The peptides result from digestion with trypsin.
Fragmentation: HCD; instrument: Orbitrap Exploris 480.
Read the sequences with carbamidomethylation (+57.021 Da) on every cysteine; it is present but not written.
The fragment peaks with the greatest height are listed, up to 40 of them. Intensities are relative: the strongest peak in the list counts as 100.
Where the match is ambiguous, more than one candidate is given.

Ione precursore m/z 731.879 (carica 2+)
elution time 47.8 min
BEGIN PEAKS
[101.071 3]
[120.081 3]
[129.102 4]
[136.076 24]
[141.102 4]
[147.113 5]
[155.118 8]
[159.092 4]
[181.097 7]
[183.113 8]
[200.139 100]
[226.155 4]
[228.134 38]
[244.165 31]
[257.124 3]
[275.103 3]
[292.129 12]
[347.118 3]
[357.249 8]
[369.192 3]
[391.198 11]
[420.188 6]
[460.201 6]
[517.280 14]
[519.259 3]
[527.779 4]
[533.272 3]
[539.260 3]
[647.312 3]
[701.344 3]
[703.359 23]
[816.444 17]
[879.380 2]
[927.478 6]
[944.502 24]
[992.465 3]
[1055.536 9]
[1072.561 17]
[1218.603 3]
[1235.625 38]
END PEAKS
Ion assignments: 147.11 [y_1 +K]; 244.17 [y_2 +P]; 357.25 [y_3 +L]; 517.28 [y_4 +C]; 703.36 [y_5 +W]; 816.44 [y_6 +L]; 944.50 [y_7 +Q]; 1072.56 [y_8 +Q]; 1235.63 [y_9 +Y]; 228.13 [b_2 +NI]; 391.20 [b_3 +Y]; 519.26 [b_4 +Q]; 647.31 [b_5 +Q]; 129.10 [y_1-H2O]; 226.16 [y_2-H2O]; 927.48 [y_7-NH3]; 1055.54 [y_8-NH3]; 1218.60 [y_9-NH3]; 200.14 [a_2]; 257.12 [QQ internal]; 292.13 [YQ internal]; 347.12 [WC internal]; 420.19 [YQQ internal]; 460.20 [LWC internal]; 533.27 [IYQQ internal]; 101.07 [Imm-Q]; 136.08 [Imm-Y]; 159.09 [Imm-W]
Best candidate: NIYQQLWCLPK
Reliability: 99%
Other contenders: -
PTMs: only the fixed ones | Calculated monoisotopic mass: 1461.7439 Da | Explained intensity: 89% | Bond coverage: 9 of 10 | Residues the ladder does not order: N1-I2